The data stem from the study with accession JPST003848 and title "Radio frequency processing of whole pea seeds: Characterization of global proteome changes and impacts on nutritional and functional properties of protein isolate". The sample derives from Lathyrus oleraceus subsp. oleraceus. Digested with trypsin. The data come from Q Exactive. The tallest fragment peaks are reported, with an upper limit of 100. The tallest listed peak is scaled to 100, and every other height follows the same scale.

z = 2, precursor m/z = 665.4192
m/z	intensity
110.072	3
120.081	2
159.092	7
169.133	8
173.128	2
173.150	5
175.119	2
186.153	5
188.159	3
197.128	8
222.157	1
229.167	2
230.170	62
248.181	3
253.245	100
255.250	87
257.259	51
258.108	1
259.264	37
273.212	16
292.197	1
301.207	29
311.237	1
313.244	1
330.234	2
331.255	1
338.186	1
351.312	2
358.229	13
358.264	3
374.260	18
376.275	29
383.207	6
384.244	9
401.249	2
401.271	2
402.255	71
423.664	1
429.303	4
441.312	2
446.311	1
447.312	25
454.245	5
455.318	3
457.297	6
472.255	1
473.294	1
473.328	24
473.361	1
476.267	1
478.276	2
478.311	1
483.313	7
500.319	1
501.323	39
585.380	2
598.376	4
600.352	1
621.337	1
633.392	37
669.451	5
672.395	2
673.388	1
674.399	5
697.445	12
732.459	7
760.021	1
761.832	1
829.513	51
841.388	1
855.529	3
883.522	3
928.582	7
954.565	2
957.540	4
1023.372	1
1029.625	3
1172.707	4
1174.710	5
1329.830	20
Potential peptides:
* [TMT6plex]-ATVPVWAK[TMT6plex]: almost certain
Chemical formula: C58[13C]8H106N12[15N]2O14; Calculated mass: 1328.8222 Da; Precursor mass error: +1.2 ppm; Protein match: dihydropyrimidine dehydrogenase (NADP(+)) (KIW84_010769, A0A9D4YPW3); Observed mass: 1328.824 Da; Stretches of unproven order: none
Marked peaks:
402.255,b2
230.170,intact tag
829.513,y5
501.323,b3
633.392,y3
376.275,y1
301.207,b1
447.312,y2
473.328,a3
1329.830,prec
374.260,a2
273.212,a1
697.445,b5
384.244,b2-H2O
197.128,internal-VP
169.133,internal-VP-CO
732.459,y4
483.313,b3-H2O
928.582,y6
159.092,imm. W
383.207,internal-PVW
454.245,internal-PVWA
669.451,a5
598.376,b4
429.303,y2-H2O
358.264,y1-H2O
855.529,a6
1029.625,y7
883.522,b6
954.565,b7